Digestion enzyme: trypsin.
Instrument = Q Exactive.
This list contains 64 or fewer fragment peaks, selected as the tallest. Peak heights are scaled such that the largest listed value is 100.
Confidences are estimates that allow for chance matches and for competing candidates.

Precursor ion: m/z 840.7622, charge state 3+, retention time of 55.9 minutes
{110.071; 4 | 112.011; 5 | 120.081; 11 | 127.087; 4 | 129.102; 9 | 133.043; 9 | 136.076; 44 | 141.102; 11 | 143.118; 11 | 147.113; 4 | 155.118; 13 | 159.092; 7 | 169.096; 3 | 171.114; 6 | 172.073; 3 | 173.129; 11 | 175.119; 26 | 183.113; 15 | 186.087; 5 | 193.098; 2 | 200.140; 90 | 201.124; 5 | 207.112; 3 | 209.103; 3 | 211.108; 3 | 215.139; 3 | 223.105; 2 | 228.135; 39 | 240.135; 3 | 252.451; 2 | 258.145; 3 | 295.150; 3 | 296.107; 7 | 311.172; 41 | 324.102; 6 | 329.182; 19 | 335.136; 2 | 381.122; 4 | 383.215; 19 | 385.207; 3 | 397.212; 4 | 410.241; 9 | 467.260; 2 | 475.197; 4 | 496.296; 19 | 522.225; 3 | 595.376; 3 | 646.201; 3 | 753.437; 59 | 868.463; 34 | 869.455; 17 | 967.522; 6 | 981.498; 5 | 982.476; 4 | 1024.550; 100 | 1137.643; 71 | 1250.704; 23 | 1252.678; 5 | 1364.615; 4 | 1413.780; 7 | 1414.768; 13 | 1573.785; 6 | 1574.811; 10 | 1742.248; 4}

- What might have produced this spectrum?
  NITVGQNGYC[+57.0215]YILGVDGTVIAHR
Assignment confidence: high, 99%

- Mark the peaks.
  110.071 = imm(H) | 133.043 = imm(C(cam)) | 136.076 = imm(Y) | 143.118 = LG-CO internal | 171.114 = LG internal | 172.073 = NG internal | 173.129 = TV-CO internal | 175.119 = y1 | 183.113 = TV-H2O internal | 186.087 = GQ internal | 200.140 = a2 | 201.124 = TV internal | 209.103 = AH internal | 211.108 = b2-NH3 | 215.139 = IT internal | 228.135 = b2 | 240.135 = TVG-H2O internal | 258.145 = TVG internal | 295.150 = y2-NH3 | 296.107 = YC[+57.0215]-CO internal | 311.172 = b3-H2O | 324.102 = YC[+57.0215] internal | 329.182 = b3 | 335.136 = NGY internal | 381.122 = GYC[+57.0215] internal | 383.215 = y3 | 385.207 = LGVD internal | 410.241 = b4-H2O | 467.260 = b5-H2O | 496.296 = y4 | 595.376 = y5 | 753.437 = y7 | 868.463 = y8 | 967.522 = y9 | 1024.550 = y10 | 1137.643 = y11 | 1250.704 = y12 | 1413.780 = y13 | 1573.785 = y14

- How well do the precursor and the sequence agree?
  With a calculated m/z of 840.7603, the error comes to +2.3 ppm.

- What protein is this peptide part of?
  Methyl-accepting chemotaxis protein (TPE_1979, S6A117, Treponema pedis), residues 185 to 207.

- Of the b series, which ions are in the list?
  b2 and b3.

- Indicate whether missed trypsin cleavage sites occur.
  Missed sites: 0.